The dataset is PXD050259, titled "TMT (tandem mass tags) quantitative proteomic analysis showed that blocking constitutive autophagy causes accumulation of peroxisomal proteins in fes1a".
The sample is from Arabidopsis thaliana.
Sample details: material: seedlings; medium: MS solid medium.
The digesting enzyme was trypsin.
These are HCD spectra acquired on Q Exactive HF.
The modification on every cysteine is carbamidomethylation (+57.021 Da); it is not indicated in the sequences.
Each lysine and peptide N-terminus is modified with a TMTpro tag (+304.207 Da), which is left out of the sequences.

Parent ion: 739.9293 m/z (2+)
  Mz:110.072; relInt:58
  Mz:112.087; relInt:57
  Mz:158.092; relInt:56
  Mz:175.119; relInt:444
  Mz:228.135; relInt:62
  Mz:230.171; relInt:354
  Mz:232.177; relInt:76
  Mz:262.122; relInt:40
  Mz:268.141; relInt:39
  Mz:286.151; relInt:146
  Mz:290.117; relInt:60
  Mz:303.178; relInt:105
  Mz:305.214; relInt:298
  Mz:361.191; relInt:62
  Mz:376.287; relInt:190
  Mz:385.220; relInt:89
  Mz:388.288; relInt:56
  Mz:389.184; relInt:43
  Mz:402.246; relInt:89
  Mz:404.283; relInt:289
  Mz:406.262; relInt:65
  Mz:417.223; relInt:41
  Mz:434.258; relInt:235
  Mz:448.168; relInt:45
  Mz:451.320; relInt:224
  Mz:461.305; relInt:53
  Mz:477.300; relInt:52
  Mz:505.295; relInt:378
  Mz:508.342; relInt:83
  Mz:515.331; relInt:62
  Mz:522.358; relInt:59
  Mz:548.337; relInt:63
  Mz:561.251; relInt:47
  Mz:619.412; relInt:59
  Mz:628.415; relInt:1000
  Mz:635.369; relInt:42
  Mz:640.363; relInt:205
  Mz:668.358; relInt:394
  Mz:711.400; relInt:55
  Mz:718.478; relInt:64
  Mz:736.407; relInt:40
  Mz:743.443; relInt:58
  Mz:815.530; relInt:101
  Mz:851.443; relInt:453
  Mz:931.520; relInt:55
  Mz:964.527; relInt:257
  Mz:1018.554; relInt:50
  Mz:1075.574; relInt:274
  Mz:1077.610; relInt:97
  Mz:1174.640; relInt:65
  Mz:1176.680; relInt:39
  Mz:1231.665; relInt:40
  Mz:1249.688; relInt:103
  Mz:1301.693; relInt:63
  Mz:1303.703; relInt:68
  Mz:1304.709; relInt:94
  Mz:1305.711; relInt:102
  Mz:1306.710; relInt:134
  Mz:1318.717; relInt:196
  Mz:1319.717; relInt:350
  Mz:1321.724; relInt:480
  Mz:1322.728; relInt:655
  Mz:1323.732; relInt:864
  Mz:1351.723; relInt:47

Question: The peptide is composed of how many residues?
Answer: It contains 11 residues.

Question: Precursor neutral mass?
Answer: The value is 1477.844 Da, the product of (m/z − 1.00728) and 2.

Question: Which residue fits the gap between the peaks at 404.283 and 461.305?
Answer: For a gap of 57.022, the match is glycine (G), with residue mass 57.021.

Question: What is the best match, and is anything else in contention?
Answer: VGSSTDLIVQR
Estimated probability: 99%
Also possible: none

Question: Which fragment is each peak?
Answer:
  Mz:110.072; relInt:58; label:unassigned
  Mz:112.087; relInt:57; label:imm. R-NH3
  Mz:158.092; relInt:56; label:y1-NH3
  Mz:175.119; relInt:444; label:y1
  Mz:228.135; relInt:62; label:unassigned
  Mz:230.171; relInt:354; label:unassigned
  Mz:232.177; relInt:76; label:unassigned
  Mz:262.122; relInt:40; label:unassigned
  Mz:268.141; relInt:39; label:unassigned
  Mz:286.151; relInt:146; label:y2-NH3
  Mz:290.117; relInt:60; label:unassigned
  Mz:303.178; relInt:105; label:y2
  Mz:305.214; relInt:298; label:whole tag
  Mz:361.191; relInt:62; label:unassigned
  Mz:376.287; relInt:190; label:a1
  Mz:385.220; relInt:89; label:y3-NH3
  Mz:388.288; relInt:56; label:unassigned
  Mz:389.184; relInt:43; label:unassigned
  Mz:402.246; relInt:89; label:y3
  Mz:404.283; relInt:289; label:b1
  Mz:406.262; relInt:65; label:unassigned
  Mz:417.223; relInt:41; label:unassigned
  Mz:434.258; relInt:235; label:unassigned
  Mz:448.168; relInt:45; label:unassigned
  Mz:451.320; relInt:224; label:unassigned
  Mz:461.305; relInt:53; label:b2
  Mz:477.300; relInt:52; label:unassigned
  Mz:505.295; relInt:378; label:unassigned
  Mz:508.342; relInt:83; label:unassigned
  Mz:515.331; relInt:62; label:y4
  Mz:522.358; relInt:59; label:unassigned
  Mz:548.337; relInt:63; label:b3
  Mz:561.251; relInt:47; label:unassigned
  Mz:619.412; relInt:59; label:unassigned
  Mz:628.415; relInt:1000; label:y5
  Mz:635.369; relInt:42; label:b4
  Mz:640.363; relInt:205; label:unassigned
  Mz:668.358; relInt:394; label:unassigned
  Mz:711.400; relInt:55; label:unassigned
  Mz:718.478; relInt:64; label:unassigned
  Mz:736.407; relInt:40; label:unassigned
  Mz:743.443; relInt:58; label:y6
  Mz:815.530; relInt:101; label:unassigned
  Mz:851.443; relInt:453; label:b6
  Mz:931.520; relInt:55; label:y8
  Mz:964.527; relInt:257; label:b7
  Mz:1018.554; relInt:50; label:y9
  Mz:1075.574; relInt:274; label:y10
  Mz:1077.610; relInt:97; label:b8
  Mz:1174.640; relInt:65; label:unassigned
  Mz:1176.680; relInt:39; label:b9
  Mz:1231.665; relInt:40; label:unassigned
  Mz:1249.688; relInt:103; label:unassigned
  Mz:1301.693; relInt:63; label:unassigned
  Mz:1303.703; relInt:68; label:unassigned
  Mz:1304.709; relInt:94; label:unassigned
  Mz:1305.711; relInt:102; label:unassigned
  Mz:1306.710; relInt:134; label:unassigned
  Mz:1318.717; relInt:196; label:unassigned
  Mz:1319.717; relInt:350; label:unassigned
  Mz:1321.724; relInt:480; label:unassigned
  Mz:1322.728; relInt:655; label:unassigned
  Mz:1323.732; relInt:864; label:unassigned
  Mz:1351.723; relInt:47; label:unassigned